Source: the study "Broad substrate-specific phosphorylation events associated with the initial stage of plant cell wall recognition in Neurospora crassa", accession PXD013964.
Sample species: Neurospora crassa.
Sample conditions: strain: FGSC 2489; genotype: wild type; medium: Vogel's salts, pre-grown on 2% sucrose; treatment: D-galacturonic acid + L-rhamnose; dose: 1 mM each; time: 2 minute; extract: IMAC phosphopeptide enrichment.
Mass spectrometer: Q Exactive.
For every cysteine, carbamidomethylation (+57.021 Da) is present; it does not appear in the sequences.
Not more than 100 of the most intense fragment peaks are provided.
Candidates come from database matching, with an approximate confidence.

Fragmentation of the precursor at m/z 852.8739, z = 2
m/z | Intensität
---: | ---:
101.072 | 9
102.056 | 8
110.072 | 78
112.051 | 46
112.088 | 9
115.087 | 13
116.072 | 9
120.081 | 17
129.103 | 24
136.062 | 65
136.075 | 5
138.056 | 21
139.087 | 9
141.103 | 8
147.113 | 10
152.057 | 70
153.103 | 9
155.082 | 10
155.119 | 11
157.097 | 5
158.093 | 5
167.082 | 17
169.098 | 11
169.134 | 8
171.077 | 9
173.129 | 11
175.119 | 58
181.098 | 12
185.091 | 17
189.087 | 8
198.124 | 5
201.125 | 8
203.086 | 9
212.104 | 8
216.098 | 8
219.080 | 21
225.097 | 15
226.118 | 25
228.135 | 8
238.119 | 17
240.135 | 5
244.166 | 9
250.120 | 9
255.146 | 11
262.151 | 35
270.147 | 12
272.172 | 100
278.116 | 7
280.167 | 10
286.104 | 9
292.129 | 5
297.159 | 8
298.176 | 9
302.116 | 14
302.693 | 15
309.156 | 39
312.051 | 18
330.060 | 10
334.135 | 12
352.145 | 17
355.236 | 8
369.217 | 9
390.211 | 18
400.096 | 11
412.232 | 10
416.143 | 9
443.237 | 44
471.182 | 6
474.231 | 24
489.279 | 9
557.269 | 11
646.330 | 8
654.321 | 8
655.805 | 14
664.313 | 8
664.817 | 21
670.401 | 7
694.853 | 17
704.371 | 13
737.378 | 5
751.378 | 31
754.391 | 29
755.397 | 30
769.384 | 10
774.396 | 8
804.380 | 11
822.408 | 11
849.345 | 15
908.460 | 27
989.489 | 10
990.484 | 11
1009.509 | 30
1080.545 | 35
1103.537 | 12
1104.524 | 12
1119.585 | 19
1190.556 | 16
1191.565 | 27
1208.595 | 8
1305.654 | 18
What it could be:
* AM[Oxidation]T[Phospho]PQATGFSQVSQR (near certain, 99%)
Chemical formula: C67H110N21O27PS
Calculated mass: 1703.7338 Da
Intensity explained: 20%
Measured neutral mass: 1703.733 Da
Order taken from the database: A1-M2, G8-F9, S10-Q11, S13-Q14
Peak labels: y_1 (175.12), y_3 (390.21), y_4 (489.28), y_6 (704.37), y_8 (908.46), y_9 (1009.51), y_10 (1080.55), y_11 (1208.60), y_12 (1305.65), b_2 (219.08), b_3 (400.10), y_1-17 (158.09), y_13-98^2 (694.85), b_2-64 (155.08), b_3-98 (302.12), GFS internal (292.13), PQA internal (297.16), immonium Q (101.07), immonium R-17 (112.09), immonium F (120.08)